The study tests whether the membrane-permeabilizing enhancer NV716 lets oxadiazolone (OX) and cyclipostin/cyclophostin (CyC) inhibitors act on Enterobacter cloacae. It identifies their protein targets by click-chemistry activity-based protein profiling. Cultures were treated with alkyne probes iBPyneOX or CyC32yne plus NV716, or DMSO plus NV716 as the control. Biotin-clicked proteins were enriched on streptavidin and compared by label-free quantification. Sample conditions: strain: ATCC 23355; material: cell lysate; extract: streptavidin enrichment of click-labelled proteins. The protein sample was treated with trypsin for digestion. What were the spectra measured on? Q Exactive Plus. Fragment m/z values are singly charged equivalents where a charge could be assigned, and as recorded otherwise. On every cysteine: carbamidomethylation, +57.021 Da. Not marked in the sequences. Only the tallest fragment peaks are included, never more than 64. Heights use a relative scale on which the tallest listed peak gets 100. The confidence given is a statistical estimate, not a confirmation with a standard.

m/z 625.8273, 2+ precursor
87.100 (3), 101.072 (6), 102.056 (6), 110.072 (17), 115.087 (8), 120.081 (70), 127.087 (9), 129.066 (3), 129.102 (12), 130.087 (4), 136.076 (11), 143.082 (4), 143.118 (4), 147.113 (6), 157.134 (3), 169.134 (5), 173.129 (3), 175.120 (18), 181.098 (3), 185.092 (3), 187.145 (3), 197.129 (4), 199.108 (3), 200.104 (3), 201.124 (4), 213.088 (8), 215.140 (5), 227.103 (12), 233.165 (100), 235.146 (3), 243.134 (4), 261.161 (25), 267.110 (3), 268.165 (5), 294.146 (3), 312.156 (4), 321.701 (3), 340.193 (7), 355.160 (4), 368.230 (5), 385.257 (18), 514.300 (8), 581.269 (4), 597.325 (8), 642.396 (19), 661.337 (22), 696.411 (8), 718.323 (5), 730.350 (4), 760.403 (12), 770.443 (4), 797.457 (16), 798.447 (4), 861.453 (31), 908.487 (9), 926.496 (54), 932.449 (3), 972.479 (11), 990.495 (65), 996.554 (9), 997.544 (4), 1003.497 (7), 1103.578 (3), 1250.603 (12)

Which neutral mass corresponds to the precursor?
1249.640 Da, calculated as (m/z − 1.00728) × 2.

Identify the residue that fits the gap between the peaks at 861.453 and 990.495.
The residue matching the gap of 129.042 is glutamate (E), residue mass 129.043.

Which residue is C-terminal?
Arginine, written R.

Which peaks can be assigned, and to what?
175.120 is y1, 385.257 is y3, 514.300 is y4, 661.337 is y5, 760.403 is y6, 861.453 is y7, 990.495 is y8, 1103.578 is y9, 261.161 is b2, 368.230 is y3-NH3, 696.411 is y6-CH4SO, 797.457 is y7-CH4SO, 926.496 is y8-CH4SO, 972.479 is y8-H2O, 233.165 is a2, 173.129 is internal TV-CO, 199.108 is internal EP-CO, 201.124 is internal TV, 215.140 is internal IE-CO, 227.103 is internal EP, 243.134 is internal IE, 102.056 is immonium E, 120.081 is immonium F

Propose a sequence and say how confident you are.
FIETVM[+15.9949]EPLR
Posterior probability: 99%
Alternatives: n/a

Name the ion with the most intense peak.
Ion: a2. m/z: 233.165. Corresponds to the first 2 residues (FI), charge 1+, minus CO.